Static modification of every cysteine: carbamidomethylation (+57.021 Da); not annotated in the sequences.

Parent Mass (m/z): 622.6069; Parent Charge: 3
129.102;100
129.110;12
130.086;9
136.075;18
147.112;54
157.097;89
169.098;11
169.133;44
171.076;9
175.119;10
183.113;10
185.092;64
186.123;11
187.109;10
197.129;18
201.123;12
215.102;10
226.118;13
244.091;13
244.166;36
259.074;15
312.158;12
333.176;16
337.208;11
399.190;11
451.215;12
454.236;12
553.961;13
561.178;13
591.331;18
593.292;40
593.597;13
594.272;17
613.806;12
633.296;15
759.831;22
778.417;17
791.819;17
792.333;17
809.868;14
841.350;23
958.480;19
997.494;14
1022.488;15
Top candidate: SPVDSDQDS(+27.99)EGKLM(+15.99)ADK
Conf.: 0.80
Also possible: anything else (0.20)
Measured neutral mass: 1864.799 Da
Labelled peaks: y1-18 (129.102) | a2 (157.097) | b2 (185.092) | y1 (147.112) | int. PV-28 (169.133) | y5 (593.292) | y15^2+ (841.350) | y14-64^2+ (759.831) | y9-64 (958.480) | int. PV (197.129) | y14^2+ (791.819) | y7 (778.417) | y3 (333.176) | y11^2+ (633.296) | y9 (1022.488) | int. DQ (244.091) | y16^3+ (593.597) | y8^2+ (454.236) | b4 (399.190) | int. GK (186.123) | int. VD (215.102) | int. VD-28 (187.109) | y1-17 (130.086)

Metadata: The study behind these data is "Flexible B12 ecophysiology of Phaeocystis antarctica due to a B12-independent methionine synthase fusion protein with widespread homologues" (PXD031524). Source organism: Phaeocystis antarctica. enzyme=trypsin. The spectra were recorded on Q Exactive.